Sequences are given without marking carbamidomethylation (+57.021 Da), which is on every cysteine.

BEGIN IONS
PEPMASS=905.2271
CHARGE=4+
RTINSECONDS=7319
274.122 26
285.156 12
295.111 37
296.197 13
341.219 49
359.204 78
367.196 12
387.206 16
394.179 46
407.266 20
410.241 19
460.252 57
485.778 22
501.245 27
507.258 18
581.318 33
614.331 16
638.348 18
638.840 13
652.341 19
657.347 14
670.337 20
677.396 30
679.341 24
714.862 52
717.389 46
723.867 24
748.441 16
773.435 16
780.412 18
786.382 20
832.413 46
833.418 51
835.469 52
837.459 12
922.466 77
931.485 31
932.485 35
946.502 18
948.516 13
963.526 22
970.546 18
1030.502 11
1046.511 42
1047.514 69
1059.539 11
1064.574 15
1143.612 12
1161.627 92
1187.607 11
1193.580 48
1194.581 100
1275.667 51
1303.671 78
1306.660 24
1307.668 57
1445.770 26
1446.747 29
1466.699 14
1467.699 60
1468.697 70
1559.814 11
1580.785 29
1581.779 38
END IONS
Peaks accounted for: GIN internal (285.156) | GIGI internal (341.219) | PPAT internal (367.196) | y3 (407.266) | y11(2+) (581.318) | y12(2+) (638.348) | y6 (677.396) | b13-18(2+) (679.341) | b14-18(2+) (714.862) | b14(2+) (723.867) | y7 (748.441) | b15(2+) (780.412) | y8 (835.469) | b8 (922.466) | y9-17 (946.502) | y9 (963.526) | y10 (1064.574) | y11-18 (1143.612) | y11 (1161.627) | b11 (1187.607) | y12 (1275.667) | y14 (1445.770) | b14 (1446.747) | b15 (1559.814)
Ranked matches: {"FAAEEFKVPPATSAIITNDGIGINPTQSAGNVFLK": "90%"}
Mods: none
Calculated monoisotopic mass: 3616.8777 Da
Error: +0.4 ppm
Bond coverage: 13 of 34
From protein: Ubiquitin-fold modifier 1 (NEMVEDRAFT_v1g87714, A7RN57)
Protein positions: 34-68
Organism: Nematostella vectensis
Order not fixed by the main ion series: F1-V8, P9-A11, T12-A14, I16-I21, G22-I23, G30-V32, F33-K35

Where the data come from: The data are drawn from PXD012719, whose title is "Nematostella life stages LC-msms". Source organism: Nematostella vectensis. Enzymatic digestion was performed using trypsin. Spectra from Q Exactive, fragmentation method HCD.